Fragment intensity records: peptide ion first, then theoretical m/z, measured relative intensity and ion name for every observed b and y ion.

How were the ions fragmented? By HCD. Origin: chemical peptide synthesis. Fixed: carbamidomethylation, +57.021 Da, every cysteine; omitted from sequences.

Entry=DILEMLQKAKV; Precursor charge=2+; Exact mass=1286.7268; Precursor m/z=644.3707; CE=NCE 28
Peak m/z;Rel. Int.;Ion
118.086;3;y1
229.118;92;b2
246.181;41;y2
317.218;17;y3
342.202;46;b3
409.252;5;y7 2+
445.313;22;y4
471.245;44;b4
473.773;14;y8 2+
486.265;5;b8 2+
530.315;100;y9 2+
573.372;23;y5
585.831;10;b10 2+
586.857;16;y10 2+
602.285;24;b5
686.456;33;y6
715.370;15;b6
817.496;42;y7
843.428;6;b7
946.539;49;y8
971.523;4;b8
1042.560;40;b9
1059.623;32;y9
1170.655;1;b10

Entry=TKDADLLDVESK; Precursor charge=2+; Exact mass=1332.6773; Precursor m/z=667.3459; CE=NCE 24
Peak m/z;Rel. Int.;Ion
147.113;3;y1
230.150;37;b2
234.145;21;y2
345.177;19;b3
363.187;7;y3
416.214;7;b4
462.256;18;y4
531.241;14;b5
577.283;12;y5
616.822;17;y11 2+
644.325;8;b6
690.367;14;y6
757.409;8;b7
803.451;21;y7
872.436;13;b8
918.478;16;y8
971.504;6;b9
989.515;21;y9
1100.547;15;b10
1104.542;100;y10
1187.579;2;b11

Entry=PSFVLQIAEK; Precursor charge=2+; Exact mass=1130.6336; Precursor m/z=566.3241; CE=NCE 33
Peak m/z;Rel. Int.;Ion
147.113;44;y1
185.092;93;b2
276.155;16;y2
332.160;60;b3
347.193;42;y3
431.229;32;b4
460.277;41;y4
544.313;12;b5
588.335;35;y5
672.372;22;b6
701.419;100;y6
785.456;7;b7
800.488;62;y7
947.556;86;y8
1034.588;97;y9

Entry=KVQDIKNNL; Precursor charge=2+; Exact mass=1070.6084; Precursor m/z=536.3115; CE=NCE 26
Peak m/z;Rel. Int.;Ion
132.102;6;y1
228.171;22;b2
246.145;21;y2
356.229;14;b3
360.188;14;y3
413.743;10;b7 2+
470.764;39;b8 2+
471.256;100;b4
472.264;11;y8 2+
488.283;21;y4
584.340;60;b5
601.367;39;y5
712.435;32;b6
716.394;26;y6
826.478;19;b7
844.452;67;y7
943.521;46;y8

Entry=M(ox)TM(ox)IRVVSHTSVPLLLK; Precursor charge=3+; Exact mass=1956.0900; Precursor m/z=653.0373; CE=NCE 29
Peak m/z;Rel. Int.;Ion
147.113;100;y1
187.144;9;y3 2+
260.197;50;y2
504.316;20;y9 2+
544.273;20;b9 2+
583.418;45;y5
594.797;25;b10 2+
638.313;10;b11 2+
687.847;37;b12 2+
769.518;42;y7
792.915;57;b14 2+
849.458;50;b15 2+
855.011;21;y15 2+
863.448;29;b7
870.566;54;y8
950.480;40;b8